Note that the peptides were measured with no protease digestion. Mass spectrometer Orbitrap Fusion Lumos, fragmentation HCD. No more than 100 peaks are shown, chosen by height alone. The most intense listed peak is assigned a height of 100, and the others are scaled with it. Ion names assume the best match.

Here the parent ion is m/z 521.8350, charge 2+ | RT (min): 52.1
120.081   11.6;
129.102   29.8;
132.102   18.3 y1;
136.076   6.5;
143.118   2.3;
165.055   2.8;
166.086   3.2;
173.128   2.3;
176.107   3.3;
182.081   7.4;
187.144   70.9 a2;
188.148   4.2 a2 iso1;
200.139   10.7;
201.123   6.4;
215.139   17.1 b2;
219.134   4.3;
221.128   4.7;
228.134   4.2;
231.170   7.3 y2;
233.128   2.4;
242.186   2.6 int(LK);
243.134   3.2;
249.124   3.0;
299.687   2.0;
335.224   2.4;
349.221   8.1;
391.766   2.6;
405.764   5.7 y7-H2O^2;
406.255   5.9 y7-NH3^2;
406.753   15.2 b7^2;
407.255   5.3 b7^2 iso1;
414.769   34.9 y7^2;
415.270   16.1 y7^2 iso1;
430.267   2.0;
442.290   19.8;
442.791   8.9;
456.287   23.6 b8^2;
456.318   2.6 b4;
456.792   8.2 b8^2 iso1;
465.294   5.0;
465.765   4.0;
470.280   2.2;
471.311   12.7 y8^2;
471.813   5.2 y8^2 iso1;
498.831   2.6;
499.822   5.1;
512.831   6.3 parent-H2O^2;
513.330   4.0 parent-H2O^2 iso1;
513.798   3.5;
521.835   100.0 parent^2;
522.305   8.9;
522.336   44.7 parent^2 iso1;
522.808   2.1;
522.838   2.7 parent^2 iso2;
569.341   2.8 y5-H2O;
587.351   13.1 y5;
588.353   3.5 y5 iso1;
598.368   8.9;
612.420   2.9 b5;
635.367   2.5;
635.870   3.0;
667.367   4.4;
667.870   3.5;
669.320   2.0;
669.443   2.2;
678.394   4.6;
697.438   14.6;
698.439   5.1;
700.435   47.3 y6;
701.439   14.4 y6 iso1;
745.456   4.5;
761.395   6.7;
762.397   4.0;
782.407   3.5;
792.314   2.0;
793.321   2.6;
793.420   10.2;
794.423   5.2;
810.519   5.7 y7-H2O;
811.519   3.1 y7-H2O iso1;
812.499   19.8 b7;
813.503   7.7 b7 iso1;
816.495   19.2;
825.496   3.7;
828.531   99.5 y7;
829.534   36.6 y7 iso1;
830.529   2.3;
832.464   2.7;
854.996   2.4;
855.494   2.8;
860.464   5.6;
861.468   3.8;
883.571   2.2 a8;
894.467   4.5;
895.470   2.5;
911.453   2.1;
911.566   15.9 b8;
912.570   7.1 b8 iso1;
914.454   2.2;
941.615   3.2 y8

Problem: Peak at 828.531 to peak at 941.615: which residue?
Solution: The observed gap, 113.084, agrees with the residue mass of leucine or isoleucine (L/I), 113.084.

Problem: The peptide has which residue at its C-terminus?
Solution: L/I (leucine or isoleucine).

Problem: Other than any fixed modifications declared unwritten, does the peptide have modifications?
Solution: Modifications to report: none.

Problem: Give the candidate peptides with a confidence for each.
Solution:
* TLKIRAEVL: secure, 99%

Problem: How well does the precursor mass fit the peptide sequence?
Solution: With a calculated m/z of 521.8346, the error comes to +0.8 ppm.

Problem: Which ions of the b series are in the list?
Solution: b2, b4, b5, b7 and b8.